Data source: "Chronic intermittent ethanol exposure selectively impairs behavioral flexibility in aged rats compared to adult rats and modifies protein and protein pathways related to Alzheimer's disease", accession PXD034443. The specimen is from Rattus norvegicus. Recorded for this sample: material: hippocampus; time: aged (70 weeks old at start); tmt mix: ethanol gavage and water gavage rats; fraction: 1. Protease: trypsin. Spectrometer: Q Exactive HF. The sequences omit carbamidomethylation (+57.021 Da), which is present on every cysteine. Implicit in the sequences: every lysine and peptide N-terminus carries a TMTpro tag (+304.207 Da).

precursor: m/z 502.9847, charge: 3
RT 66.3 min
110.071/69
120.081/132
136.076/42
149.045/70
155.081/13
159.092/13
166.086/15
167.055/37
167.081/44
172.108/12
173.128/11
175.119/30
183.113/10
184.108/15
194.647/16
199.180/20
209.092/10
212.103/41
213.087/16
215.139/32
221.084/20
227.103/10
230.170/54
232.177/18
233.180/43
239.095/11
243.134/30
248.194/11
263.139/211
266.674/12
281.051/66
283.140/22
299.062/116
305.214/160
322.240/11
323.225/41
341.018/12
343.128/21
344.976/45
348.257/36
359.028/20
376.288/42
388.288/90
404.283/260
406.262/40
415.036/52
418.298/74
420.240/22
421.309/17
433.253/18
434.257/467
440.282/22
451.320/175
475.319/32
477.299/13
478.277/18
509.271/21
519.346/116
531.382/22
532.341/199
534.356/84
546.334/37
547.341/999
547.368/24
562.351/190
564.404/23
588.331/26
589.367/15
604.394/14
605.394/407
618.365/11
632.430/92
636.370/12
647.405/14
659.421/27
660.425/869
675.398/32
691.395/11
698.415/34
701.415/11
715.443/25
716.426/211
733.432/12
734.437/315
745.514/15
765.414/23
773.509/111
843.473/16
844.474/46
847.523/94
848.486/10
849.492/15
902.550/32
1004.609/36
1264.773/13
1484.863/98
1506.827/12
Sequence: LLEIEPGK (98%)
Elemental formula: C57[13C]14H121N11[15N]4O19 | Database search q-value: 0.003 | Protein match: small monomeric GTPase (Rab39a, D3ZZP2) | Residues: 53-60 | Organism: Rattus norvegicus | Observed mass: 1505.932 Da | Order not shown by the fragments: P6-G7
Peak assignments:
- y1, 451.320
- y3, 605.394
- y4, 734.437
- y5, 847.523
- b1, 418.298
- b2, 531.382
- b3, 660.425
- b4, 773.509
- b5, 902.550
- y4-H2O, 716.426
- a3, 632.430
- a4, 745.514
- tag ion, 305.214